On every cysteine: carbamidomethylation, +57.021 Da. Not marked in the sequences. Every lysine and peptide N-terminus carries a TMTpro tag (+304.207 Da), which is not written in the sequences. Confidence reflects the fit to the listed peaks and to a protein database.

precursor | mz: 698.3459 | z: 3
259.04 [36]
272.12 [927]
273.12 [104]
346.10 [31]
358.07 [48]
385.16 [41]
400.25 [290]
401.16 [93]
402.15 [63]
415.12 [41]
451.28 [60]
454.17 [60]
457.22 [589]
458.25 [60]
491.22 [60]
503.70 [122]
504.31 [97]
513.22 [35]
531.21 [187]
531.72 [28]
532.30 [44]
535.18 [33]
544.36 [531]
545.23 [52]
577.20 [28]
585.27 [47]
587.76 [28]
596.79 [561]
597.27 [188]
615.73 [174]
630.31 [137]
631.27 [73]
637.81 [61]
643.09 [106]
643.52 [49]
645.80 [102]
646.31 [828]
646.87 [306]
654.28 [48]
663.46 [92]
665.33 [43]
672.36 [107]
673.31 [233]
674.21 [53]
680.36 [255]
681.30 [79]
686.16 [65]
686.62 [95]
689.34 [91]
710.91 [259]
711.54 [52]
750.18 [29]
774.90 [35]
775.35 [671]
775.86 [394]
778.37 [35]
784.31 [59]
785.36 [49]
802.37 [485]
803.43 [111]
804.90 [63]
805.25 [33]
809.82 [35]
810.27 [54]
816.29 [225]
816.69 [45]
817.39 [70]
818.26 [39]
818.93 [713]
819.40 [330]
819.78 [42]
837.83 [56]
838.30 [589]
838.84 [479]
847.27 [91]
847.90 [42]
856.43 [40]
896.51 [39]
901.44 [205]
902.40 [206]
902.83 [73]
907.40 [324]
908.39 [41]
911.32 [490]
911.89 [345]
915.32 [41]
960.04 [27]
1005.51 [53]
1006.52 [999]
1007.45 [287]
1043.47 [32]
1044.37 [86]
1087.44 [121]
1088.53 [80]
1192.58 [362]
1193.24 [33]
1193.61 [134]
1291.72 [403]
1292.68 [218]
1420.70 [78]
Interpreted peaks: y2 272.12; y3 400.25; y4 457.22; y6 673.31; y7 802.37; y8 901.44; y8^2 451.28; y9 1087.44; b1 491.22; b4 778.37; b5 907.40; b6 1006.52; b7 1192.58; b7^2 596.79; b8 1291.72; b8^2 646.31; b9 1420.70; b9^2 710.91; b10^2 775.35; b11^2 818.93; b12^2 847.27; b13^2 911.32; b14^2 960.04; y7-H2O 784.31; b3-H2O 689.34; b7-H2O^2 587.76; b12-H2O^2 838.30; b13-H2O^2 902.40; y5 or y9^2 544.36; y3 iso1 401.16; y4 iso1 458.25; y6 iso1 674.21; y7 iso1 803.43; b5 iso1 908.39; b6 iso1 1007.45; y9 iso1 1088.53; b8 iso1 1292.68
Candidate: WTDAEVWVEESGQPR, probability 99%
Modified residues: only the fixed ones
Molecular formula: C87[13C]7H138N22[15N]2O30
Calculated mass: 2092.0186 Da
Share of listed intensity explained: 65%
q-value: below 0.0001
Protein match: Holo-[acyl-carrier-protein] synthase (acpS, A0A291QDH0)
Protein positions: 76-90
Organism: Streptomyces formicae
Measured neutral mass: 2092.016 Da
Residues whose order the peaks leave open: T2-A4

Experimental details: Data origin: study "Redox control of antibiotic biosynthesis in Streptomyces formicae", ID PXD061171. This one is from Streptomyces formicae. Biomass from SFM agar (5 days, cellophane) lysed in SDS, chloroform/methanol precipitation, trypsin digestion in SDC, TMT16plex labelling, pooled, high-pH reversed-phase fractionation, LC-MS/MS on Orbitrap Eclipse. Sample details: material: whole-cell biomass; medium: SFM agar; time: 5 days growth. The protease here was trypsin. Acquisition details: instrument Orbitrap Eclipse, fragmentation CID. Fragment m/z values are accurate only to about 0.5.